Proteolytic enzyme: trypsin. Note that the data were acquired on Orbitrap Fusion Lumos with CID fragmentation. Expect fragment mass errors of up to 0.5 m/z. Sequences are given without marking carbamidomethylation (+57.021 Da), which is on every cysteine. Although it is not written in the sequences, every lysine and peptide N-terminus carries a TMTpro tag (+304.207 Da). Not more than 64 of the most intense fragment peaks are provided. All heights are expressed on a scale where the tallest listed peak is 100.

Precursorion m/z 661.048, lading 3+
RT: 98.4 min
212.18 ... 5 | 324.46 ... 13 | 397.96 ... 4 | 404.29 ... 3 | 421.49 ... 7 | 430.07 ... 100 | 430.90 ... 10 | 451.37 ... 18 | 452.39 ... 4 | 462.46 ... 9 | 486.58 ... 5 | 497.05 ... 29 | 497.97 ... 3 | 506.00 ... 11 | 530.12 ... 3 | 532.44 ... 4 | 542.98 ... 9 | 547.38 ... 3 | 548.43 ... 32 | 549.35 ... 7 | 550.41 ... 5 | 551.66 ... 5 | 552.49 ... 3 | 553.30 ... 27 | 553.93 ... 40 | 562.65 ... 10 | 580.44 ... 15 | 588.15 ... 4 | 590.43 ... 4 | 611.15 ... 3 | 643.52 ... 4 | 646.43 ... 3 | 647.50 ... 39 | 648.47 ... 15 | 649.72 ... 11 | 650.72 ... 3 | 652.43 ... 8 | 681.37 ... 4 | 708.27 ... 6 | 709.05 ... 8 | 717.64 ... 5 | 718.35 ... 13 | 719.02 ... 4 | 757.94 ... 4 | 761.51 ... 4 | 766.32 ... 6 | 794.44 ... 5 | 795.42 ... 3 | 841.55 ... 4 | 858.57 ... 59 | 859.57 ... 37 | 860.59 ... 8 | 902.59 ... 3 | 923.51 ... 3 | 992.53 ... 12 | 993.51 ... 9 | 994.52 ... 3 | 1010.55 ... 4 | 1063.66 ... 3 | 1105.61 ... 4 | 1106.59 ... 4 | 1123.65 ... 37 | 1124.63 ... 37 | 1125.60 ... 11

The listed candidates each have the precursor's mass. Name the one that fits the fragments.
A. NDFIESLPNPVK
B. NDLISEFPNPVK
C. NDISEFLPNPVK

A, i.e. NDFIESLPNPVK.

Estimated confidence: 99%
Annotation:
| m/z | ion |
|---|---|
| 451.37 | y1 +K |
| 647.50 | y3 +PV |
| 324.46 | y3^2 |
| 761.51 | y4 +N |
| 858.57 | y5 +P |
| 430.07 | y5^2 |
| 486.58 | y6^2 +L |
| 530.12 | y7^2 +S |
| 681.37 | b3 +NDF |
| 794.44 | b4 +I |
| 923.51 | b5 +E |
| 462.46 | b5^2 |
| 1010.55 | b6 +S |
| 506.00 | b6^2 |
| 1123.65 | b7 +L |
| 562.65 | b7^2 |
| 532.44 | y2-18 |
| 841.55 | y5-17 |
| 992.53 | b6-18 |
| 497.05 | b6-18^2 |
| 1105.61 | b7-18 |
| 553.30 | b7-18^2 |
| 452.39 | y1 isotope |
| 648.47 | y3 isotope |
| 859.57 | y5 isotope |
| 993.51 | b6-18 isotope |